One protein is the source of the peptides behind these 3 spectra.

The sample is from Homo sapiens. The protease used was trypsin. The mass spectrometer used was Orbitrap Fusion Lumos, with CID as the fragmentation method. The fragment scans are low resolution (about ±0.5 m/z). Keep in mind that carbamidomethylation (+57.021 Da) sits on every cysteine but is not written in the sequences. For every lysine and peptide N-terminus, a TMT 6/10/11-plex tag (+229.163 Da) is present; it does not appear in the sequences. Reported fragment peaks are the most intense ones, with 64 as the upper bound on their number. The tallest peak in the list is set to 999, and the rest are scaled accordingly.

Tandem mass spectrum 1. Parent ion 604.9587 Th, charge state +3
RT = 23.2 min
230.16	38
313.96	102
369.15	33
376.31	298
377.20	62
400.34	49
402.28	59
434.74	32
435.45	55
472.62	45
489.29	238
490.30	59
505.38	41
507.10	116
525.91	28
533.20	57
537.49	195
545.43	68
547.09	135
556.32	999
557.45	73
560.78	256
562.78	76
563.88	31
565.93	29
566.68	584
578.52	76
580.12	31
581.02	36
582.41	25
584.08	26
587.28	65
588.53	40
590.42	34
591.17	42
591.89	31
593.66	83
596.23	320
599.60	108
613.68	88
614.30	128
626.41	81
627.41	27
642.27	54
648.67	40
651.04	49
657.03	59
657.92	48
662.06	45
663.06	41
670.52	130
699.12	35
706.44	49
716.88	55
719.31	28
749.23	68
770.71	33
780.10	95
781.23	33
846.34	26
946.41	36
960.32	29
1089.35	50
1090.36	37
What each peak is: [(376.31, "y1"), (489.29, "y2"), (626.41, "y3"), (313.96, "y3++"), (537.49, "y7++"), (706.44, "y10++"), (402.28, "b2"), (719.31, "b11++"), (556.32, "b4-NH3"), (642.27, "b5-H3PO4"), (846.34, "b7-H3PO4"), (613.68, "b10-H3PO4++"), (670.52, "b11-H3PO4++"), (377.20, "y1 isotope"), (490.30, "y2 isotope"), (557.45, "b4-NH3 isotope"), (627.41, "y3 isotope")]
Putative peptide: GDGNS(+79.97)GFNEHLK (99%)

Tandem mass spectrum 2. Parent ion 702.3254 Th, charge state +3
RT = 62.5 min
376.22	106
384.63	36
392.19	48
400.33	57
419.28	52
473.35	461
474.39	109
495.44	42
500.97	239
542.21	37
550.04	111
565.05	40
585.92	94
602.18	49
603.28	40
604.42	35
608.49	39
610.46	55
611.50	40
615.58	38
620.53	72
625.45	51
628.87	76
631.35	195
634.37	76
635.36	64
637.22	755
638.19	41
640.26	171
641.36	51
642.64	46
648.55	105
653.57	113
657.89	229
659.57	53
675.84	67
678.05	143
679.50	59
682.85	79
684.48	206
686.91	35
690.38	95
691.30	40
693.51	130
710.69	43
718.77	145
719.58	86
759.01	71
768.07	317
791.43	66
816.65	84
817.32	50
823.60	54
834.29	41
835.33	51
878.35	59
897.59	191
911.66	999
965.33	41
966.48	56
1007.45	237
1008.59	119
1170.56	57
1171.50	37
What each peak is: [(376.22, "y1"), (473.35, "y2"), (640.26, "y3"), (384.63, "y4++"), (550.04, "y6++"), (657.89, "y8++"), (690.38, "b4"), (791.43, "b5"), (878.35, "b6"), (1007.45, "b7"), (1170.56, "b8"), (585.92, "b8++"), (542.21, "y3-H3PO4"), (419.28, "y5-H3PO4++"), (500.97, "y6-H3PO4++"), (684.48, "b10-H3PO4++"), (768.07, "b11-H3PO4++"), (816.65, "b11++ or b12-H3PO4++"), (474.39, "y2 isotope"), (641.36, "y3 isotope"), (691.30, "b4 isotope"), (1008.59, "b7 isotope"), (1171.50, "b8 isotope")]
Putative peptide: LM(+15.99)LSTSEYS(+79.97)QS(+79.97)PK (99%)

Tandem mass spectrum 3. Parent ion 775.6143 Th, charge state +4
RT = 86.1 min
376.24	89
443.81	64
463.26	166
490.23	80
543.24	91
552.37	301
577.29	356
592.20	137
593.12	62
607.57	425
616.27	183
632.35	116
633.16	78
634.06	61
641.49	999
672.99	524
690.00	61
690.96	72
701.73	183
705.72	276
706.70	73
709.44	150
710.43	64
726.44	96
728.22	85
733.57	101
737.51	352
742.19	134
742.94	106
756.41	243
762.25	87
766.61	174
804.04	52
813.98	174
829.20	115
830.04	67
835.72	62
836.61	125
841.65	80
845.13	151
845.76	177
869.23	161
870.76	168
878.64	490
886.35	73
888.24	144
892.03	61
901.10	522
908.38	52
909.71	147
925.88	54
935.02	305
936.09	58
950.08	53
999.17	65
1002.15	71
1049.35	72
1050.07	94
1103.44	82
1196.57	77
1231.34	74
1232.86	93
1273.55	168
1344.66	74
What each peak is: [(376.24, "y1"), (463.26, "y2"), (577.29, "y3"), (443.81, "y6++"), (641.49, "y9++"), (705.72, "y10++"), (756.41, "y11++"), (813.98, "y12++"), (878.64, "y13++"), (935.02, "y14++"), (999.17, "y15++"), (1049.35, "y16++"), (888.24, "b6"), (1103.44, "b8"), (552.37, "b8++"), (1231.34, "b9"), (1344.66, "b10"), (672.99, "b10++"), (737.51, "b11++"), (845.76, "b13++"), (909.71, "b14++"), (925.88, "y14-H2O++"), (728.22, "b11-H2O++"), (836.61, "b13-H2O++"), (901.10, "b14-H2O++"), (1196.57, "b19-H2O++")]
Putative peptide: IDEDGENTQIEDTEPMS(+79.97)PVLNSK (99%)

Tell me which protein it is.
TP53-binding protein 1 (TP53BP1, Q12888).